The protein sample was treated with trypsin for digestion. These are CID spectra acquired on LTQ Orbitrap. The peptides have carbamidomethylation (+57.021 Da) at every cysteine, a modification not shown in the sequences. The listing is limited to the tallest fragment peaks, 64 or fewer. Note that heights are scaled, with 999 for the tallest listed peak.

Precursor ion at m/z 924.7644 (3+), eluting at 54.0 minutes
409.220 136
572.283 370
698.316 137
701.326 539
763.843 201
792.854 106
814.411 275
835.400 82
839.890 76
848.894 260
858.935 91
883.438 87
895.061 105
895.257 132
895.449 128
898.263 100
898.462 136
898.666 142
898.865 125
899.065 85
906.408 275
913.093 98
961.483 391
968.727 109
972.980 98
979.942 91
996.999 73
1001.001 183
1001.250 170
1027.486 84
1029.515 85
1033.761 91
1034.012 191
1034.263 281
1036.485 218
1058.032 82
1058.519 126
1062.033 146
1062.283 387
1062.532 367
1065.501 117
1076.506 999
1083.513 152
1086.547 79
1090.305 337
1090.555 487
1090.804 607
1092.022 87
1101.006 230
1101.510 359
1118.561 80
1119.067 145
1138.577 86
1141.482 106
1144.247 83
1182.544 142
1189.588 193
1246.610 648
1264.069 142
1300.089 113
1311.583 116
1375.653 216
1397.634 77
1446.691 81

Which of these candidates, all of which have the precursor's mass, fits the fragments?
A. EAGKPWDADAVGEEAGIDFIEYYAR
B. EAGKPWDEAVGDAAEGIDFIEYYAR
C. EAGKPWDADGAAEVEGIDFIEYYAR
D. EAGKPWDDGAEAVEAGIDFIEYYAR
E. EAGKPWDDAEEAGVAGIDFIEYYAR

EAGKPWDEAVGDAAEGIDFIEYYAR, listed as B. The b and y ions that match come to 17 for A, 20 for B, 18 for C, 17 for D and 16 for E.

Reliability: 99%
Fragment assignments:
y3	409.22
y4	572.28
PWDEAV internal	698.32
y5	701.33
b15++	763.84
y6	814.41
b17-H2O++	839.89
b17++	848.89
b18++	906.41
y7	961.48
b19++	979.94
b20-H2O++	1027.49
b20++	1036.49
b10-H2O	1065.50
y8	1076.51
b10	1083.51
b21++	1101.01
b21++ 13C	1101.51
b22++	1182.54
y9	1189.59
y10	1246.61
b23++	1264.07
y11	1375.65
b14	1397.63
y12	1446.69